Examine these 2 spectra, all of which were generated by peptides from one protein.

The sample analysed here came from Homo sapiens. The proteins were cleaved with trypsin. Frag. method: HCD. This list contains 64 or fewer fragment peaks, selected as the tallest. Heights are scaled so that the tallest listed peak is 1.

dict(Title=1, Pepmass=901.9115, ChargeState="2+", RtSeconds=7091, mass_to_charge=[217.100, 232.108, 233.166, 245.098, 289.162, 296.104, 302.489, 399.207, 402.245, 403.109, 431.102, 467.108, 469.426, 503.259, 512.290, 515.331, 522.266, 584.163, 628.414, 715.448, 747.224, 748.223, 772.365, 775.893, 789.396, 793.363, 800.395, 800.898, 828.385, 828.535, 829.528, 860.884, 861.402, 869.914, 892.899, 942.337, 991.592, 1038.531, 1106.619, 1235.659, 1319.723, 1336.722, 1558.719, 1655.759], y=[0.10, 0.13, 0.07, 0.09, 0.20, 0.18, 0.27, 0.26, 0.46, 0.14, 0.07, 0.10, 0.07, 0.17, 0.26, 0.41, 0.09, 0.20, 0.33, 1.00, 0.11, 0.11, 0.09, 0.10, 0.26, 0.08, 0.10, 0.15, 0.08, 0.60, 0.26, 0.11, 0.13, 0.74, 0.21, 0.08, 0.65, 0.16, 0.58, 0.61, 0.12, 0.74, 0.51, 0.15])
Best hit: M(ox)PC(cys)TEDYLSLILNR
Conf.: fairly confident
Alternatives: MP(ox)C(cys)TEDYLSLILNR - doubtful
The fragments leave the site open.
Fragment annotation (top candidate): 217.100 = a2 | 245.098 = b2 | 289.162 = y2 | 402.245 = y3 | 403.109 = b3-CH4SO | 467.108 = b3 | 515.331 = y4 | 628.414 = y5 | 715.448 = y6 | 748.223 = b6-CH4SO | 828.385 = y13^2+ | 828.535 = y7 | 869.914 = prec-CH4SO^2+ | 892.899 = prec-H2O^2+ | 991.592 = y8 | 1106.619 = y9 | 1235.659 = y10 | 1336.722 = y11 | 1558.719 = y12 | 1655.759 = y13

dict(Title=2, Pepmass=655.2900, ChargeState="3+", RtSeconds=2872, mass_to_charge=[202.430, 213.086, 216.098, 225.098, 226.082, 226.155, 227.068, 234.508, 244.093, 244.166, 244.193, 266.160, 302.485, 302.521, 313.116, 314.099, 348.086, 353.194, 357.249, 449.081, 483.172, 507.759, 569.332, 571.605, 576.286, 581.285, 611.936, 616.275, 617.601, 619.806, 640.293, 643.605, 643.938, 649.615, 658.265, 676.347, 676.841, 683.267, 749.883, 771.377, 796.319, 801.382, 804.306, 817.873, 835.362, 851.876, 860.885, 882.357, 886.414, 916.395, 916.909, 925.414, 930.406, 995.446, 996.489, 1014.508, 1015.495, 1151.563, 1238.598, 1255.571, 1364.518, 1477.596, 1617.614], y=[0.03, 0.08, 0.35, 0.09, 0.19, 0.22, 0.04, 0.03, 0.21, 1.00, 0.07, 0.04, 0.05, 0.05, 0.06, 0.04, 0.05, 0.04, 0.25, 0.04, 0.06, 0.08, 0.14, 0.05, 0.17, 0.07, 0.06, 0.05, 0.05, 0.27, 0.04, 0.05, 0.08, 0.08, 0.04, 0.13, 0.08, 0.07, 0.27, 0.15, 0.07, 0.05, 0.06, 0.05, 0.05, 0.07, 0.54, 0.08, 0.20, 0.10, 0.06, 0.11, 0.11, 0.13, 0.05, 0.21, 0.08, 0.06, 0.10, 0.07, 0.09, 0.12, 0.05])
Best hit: NEC(cys)FLSHKDDSPDLPK
Conf.: fairly confident
Fragment annotation: 213.086 = int. PD | 216.098 = a2 | 225.098 = int. SH | 226.082 = b2-H2O | 226.155 = y2-H2O | 227.068 = b2-NH3 | 244.093 = b2 | 244.166 = y2 | 266.160 = int. HK | 353.194 = int. SHK | 357.249 = y3 | 449.081 = b3-NH3 | 483.172 = int. C(cys)FL | 507.759 = y9^2+ | 569.332 = y5 | 576.286 = y10^2+ | 619.806 = y11^2+ | 649.615 = prec-NH3^3+ | 676.347 = y12^2+ | 749.883 = y13^2+ | 771.377 = y7 | 804.306 = b13^2+ | 851.876 = y14-H2O^2+ | 860.885 = y14^2+ | 886.414 = y8 | 916.395 = y15-H2O^2+ | 916.909 = y15-NH3^2+ | 925.414 = y15^2+ | 996.489 = y9-H2O | 1014.508 = y9 | 1151.563 = y10 | 1238.598 = y11

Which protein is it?
Albumin (ALB, P02769, Bos taurus).

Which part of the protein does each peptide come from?
NECFLSHKDDSPDLPK (123-138), MPCTEDYLSLILNR (469-482).

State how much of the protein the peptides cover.
5% coverage, from 30 of 607 residues.